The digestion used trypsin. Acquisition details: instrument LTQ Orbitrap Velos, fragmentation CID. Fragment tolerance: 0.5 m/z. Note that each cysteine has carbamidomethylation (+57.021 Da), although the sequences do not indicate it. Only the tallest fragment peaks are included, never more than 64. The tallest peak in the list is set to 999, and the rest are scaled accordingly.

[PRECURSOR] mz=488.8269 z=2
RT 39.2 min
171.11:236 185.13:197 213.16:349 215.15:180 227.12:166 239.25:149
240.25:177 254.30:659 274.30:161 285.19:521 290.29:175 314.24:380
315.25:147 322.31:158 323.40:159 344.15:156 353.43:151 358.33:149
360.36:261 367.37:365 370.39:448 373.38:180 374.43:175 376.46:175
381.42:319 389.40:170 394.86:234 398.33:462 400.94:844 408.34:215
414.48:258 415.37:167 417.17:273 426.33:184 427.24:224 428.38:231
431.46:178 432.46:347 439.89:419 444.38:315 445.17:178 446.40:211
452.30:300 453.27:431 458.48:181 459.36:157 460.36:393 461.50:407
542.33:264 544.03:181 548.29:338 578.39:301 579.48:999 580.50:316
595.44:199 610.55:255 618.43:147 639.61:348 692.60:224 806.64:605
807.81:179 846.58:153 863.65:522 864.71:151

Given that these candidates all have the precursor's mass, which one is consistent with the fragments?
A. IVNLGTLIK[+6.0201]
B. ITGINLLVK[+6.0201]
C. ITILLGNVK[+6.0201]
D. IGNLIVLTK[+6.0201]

Answer: D (IGNLIVLTK[+6.0201]). Series b and y, matched ions: 5 for A, 6 for B, 4 for C and 12 for D.

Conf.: near certain
Interpreted peaks:
579.48	y5+
254.30	y2+
806.64	y7+
863.65	y8+
285.19	b3+
398.33	b4+
367.37	y3+
432.46	y8++
580.50	y5+ 13C
610.55	b6+
171.11	b2+
692.60	y6+
807.81	y7+ 13C
290.29	y5++
846.58	y8-NH3+
864.71	y8+ 13C